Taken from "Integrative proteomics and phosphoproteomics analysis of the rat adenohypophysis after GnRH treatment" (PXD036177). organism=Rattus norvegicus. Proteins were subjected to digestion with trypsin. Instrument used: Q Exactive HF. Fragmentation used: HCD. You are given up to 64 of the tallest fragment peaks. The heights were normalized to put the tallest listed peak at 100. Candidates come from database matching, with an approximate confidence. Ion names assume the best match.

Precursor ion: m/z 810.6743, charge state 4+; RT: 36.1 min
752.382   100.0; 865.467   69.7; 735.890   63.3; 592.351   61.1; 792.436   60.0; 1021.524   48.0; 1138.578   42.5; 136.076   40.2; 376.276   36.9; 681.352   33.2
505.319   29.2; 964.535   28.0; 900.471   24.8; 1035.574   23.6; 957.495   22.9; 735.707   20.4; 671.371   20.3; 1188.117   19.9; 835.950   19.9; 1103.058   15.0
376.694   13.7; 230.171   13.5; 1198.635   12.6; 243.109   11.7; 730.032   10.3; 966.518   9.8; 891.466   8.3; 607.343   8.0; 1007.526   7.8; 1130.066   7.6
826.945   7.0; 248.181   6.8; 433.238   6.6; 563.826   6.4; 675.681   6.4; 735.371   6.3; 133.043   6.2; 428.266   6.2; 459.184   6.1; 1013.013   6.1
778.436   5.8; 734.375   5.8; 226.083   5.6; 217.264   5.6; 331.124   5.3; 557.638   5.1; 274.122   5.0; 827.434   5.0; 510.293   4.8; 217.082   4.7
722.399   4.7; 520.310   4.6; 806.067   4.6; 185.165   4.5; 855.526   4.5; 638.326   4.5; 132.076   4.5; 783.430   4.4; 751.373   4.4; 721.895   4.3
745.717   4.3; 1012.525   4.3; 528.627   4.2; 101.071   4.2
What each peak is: 376.276 (y1), 505.319 (y2), 592.351 (y3), 752.382 (y4), 376.694 (y4++), 865.467 (y5), 433.238 (y5++), 964.535 (y6), 1035.574 (y7), 1198.635 (y8), 855.526 (b6), 428.266 (b6++), 520.310 (b8++), 563.826 (b9++), 607.343 (b10++), 671.371 (b11++), 735.890 (b12++), 792.436 (b13++), 835.950 (b14++), 900.471 (b15++), 957.495 (b16++), 1021.524 (b17++), 1103.058 (b18++), 1138.578 (b19++), 1188.117 (b20++), 734.375 (y4-H2O), 783.430 (b13-H2O++), 826.945 (b14-H2O++), 827.434 (b14-NH3++), 891.466 (b15-H2O++), 1012.525 (b17-H2O++), 1013.013 (b17-NH3++), 1130.066 (b19-NH3++), 217.082 (int(SE)), 243.109 (int(NQ)), 274.122 (int(IC(+57.02))), 331.124 (int(SEN)), 459.184 (int(SENQ)), 101.071 (imm. Q), 133.043 (imm. C(cam)), 136.076 (imm. Y), 230.171 (whole tag)
Peptide candidates: {"(+229.16)-RPVSVSPSSSQEISENQYAVIC(+57.02)SEK(+229.16)": "99%"}
Mods: a TMT 6/10/11-plex tag on the N-terminus, carbamidomethylation on C22 and a TMT 6/10/11-plex tag on K25
Elemental formula: C132[13C]8H229N35[15N]2O48S
Monoisotopic mass: 3238.6546 Da
Error: +4.2 ppm
Share of listed intensity explained: 84%
From protein: Syntaxin-binding protein 5 (Stxbp5, Q9WU70)
Location: 898-922
Residues the ladder does not order: R1-S6, P7-S8